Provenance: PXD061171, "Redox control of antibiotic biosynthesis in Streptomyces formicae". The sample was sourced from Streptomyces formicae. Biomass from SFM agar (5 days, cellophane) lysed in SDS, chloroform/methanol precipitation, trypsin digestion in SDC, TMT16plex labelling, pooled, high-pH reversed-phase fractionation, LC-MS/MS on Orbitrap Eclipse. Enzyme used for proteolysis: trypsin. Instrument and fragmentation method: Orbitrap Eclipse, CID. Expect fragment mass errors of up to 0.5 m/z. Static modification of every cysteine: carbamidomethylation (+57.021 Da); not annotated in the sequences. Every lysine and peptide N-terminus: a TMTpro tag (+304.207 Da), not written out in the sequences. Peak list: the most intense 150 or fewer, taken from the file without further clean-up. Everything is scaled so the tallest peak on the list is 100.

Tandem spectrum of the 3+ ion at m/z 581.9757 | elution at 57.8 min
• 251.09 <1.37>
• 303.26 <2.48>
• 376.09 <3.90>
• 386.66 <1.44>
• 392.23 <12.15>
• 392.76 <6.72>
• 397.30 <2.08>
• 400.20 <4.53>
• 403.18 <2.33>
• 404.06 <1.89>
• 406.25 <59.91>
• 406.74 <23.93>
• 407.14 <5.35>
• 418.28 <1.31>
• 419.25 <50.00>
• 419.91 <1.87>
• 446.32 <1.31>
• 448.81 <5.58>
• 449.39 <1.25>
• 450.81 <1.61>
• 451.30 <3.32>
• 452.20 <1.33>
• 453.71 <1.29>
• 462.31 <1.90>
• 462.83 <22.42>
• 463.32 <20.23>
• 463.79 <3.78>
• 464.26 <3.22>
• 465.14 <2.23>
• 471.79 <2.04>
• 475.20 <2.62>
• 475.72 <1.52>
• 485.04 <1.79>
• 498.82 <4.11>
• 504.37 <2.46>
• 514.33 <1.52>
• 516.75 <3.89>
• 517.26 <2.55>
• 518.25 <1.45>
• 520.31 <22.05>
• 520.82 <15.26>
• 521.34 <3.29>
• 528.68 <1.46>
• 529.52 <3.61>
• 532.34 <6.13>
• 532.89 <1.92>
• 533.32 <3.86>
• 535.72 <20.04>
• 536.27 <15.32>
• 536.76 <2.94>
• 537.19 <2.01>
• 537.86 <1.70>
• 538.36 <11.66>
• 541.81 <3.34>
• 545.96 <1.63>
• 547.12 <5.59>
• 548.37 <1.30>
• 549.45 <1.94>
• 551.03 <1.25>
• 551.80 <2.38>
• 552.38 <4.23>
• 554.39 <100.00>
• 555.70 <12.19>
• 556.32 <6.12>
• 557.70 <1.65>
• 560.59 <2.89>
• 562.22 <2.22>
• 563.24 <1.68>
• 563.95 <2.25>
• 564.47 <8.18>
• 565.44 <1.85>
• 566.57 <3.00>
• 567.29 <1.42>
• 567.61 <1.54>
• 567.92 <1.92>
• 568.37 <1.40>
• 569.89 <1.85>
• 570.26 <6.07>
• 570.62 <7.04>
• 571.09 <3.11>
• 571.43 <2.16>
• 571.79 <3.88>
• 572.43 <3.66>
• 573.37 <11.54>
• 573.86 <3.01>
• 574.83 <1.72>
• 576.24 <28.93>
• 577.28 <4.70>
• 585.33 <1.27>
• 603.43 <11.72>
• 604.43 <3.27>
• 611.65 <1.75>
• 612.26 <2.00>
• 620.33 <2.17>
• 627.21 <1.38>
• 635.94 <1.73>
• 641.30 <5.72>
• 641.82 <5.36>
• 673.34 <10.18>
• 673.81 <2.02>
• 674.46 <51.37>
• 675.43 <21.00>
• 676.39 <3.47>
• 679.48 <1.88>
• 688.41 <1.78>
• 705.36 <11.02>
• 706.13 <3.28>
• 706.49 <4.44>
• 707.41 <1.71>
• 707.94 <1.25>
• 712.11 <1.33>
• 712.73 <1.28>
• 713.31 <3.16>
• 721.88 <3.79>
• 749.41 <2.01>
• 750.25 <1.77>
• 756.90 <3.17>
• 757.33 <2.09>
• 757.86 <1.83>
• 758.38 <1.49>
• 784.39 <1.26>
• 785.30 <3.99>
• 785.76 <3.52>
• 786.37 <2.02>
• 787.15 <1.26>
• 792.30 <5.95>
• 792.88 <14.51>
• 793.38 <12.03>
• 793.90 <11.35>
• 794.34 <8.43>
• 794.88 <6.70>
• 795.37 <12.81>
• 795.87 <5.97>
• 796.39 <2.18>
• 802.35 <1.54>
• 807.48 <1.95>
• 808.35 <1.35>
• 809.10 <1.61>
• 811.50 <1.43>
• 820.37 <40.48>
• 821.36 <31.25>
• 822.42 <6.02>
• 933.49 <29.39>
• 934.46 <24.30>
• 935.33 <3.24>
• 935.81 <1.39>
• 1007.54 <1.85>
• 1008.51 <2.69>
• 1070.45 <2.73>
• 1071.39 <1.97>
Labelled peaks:
mz,ion
303.26,y3
406.25,b6(2+)
462.83,b7(2+)
504.37,a3
520.31,b8(2+)
532.34,b3
535.72,y9(2+)
603.43,b4
604.43,b4 M+1
674.46,b5
675.43,b5 M+1
705.36,y6
756.90,b12(2+)
820.37,y7
933.49,y8
1070.45,y9
1071.39,y9 M+1
Call: AVGAAHLDELCAGR
Reliability: high, 99%
Other candidates: none
Mods: only the fixed ones
Chemical formula: C67[13C]7H123N21[15N]2O23S
Monoisotopic mass: 1742.9058 Da
Intensity explained: 30%
Bonds covered: 8 of 13
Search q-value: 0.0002
From protein: Malonyl CoA-acyl carrier protein transacylase (KY5_7334, A0A291QLB3)
Protein positions: 2011-2024
Protein's organism: Streptomyces formicae
Stretches of unproven order: A1-G3, E9-C11, G13-R14